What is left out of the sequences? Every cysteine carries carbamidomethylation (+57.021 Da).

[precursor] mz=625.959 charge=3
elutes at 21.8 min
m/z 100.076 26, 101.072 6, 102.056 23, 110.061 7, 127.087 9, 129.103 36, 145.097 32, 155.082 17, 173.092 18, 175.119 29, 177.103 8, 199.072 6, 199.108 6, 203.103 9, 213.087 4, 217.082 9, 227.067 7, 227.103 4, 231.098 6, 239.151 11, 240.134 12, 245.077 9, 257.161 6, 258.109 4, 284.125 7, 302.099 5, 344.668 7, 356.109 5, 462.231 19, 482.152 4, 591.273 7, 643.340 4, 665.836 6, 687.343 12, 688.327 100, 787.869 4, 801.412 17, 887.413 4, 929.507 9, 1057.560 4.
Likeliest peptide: ATEDEGSEQKIPEATN[Deamidated]R, probability 95%
Chemical formula: C75H122N22O34 | Theoretical neutral mass: 1874.8494 Da | Cleavages seen: 10 of 16 | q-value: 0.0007 | Precursor neutral mass: 1874.855 Da | Order taken from the database: A1-T2, D4-E5, G6-E8, A14-N16
Fragment matches: 101.07 [immonium Q], 102.06 [immonium E], 145.10 [a(2)], 155.08 [b(2)-H2O], 173.09 [b(2)], 175.12 [y(1)], 199.07 [internal SE-H2O], 199.11 [internal PE-CO], 203.10 [internal TE-CO], 213.09 [internal TE-H2O], 217.08 [internal SE], 227.07 [internal ED-H2O], 227.10 [internal PE], 231.10 [internal TE], 245.08 [internal ED], 257.16 [internal QK], 258.11 [internal EQ], 284.13 [b(3)-H2O], 302.10 [internal DEG], 344.67 [y(6)^2], 462.23 [y(4)], 591.27 [y(5)], 665.84 [y(12)^2], 688.33 [y(6)], 787.87 [y(14)^2], 801.41 [y(7)], 929.51 [y(8)], 1057.56 [y(9)]

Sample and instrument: Species sampled: Equus caballus. Recorded for this sample: material: synovial fluid; extract: native (no depletion). Cleavage enzyme: trypsin. Source instrument: Q Exactive.